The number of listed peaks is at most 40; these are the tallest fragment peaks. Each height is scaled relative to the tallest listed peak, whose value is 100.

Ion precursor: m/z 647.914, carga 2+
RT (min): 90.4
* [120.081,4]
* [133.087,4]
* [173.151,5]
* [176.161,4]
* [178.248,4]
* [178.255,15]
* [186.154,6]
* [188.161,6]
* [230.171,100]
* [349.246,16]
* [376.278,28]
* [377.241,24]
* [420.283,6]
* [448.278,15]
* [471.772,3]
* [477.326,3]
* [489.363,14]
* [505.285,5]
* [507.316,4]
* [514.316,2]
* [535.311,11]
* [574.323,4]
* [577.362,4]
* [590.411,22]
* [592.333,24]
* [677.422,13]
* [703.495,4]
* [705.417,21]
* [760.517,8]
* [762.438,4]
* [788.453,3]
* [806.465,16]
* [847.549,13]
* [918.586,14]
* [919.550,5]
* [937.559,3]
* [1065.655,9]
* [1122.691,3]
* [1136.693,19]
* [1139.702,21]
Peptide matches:
1. (+229.16)-FASGITLK(+229.16) (confidence 99%)
Mods: a TMT 6/10/11-plex tag on the N-terminus and a TMT 6/10/11-plex tag on K8
Calculated mass: 1293.8062 Da
Bonds covered: 7 of 7
Protein: Uroporphyrinogen decarboxylase (URO-D) (Dhaf_0196, B8FZI1)
Species: Desulfitobacterium hafniense
Neutral mass: 1293.813 Da
Residues whose order the peaks leave open: none
Annotation: 376.28 y1 +K(+229.16), 489.36 y2 +L, 590.41 y3 +T, 703.50 y4 +I, 760.52 y5 +G, 847.55 y6 +S, 918.59 y7 +A, 377.24 b1 +(+229.16)-F, 448.28 b2 +A, 535.31 b3 +S, 592.33 b4 +G, 705.42 b5 +I, 806.47 b6 +T, 919.55 b7 +L, 574.32 b4-H2O, 788.45 b6-H2O, 349.25 a1, 420.28 a2, 507.32 a3, 677.42 a5, 120.08 imm. F, 230.17 cleaved tag

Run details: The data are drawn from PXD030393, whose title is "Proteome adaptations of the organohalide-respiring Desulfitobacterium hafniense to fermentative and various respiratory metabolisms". Species sampled: Desulfitobacterium hafniense DCB-2. Sample details: strain: DCB-2; material: cells; extract: OFF-Gel peptide fraction; fraction: 12. Enzyme used for proteolysis: trypsin. Recorded with HCD fragmentation (instrument: Orbitrap Fusion Lumos).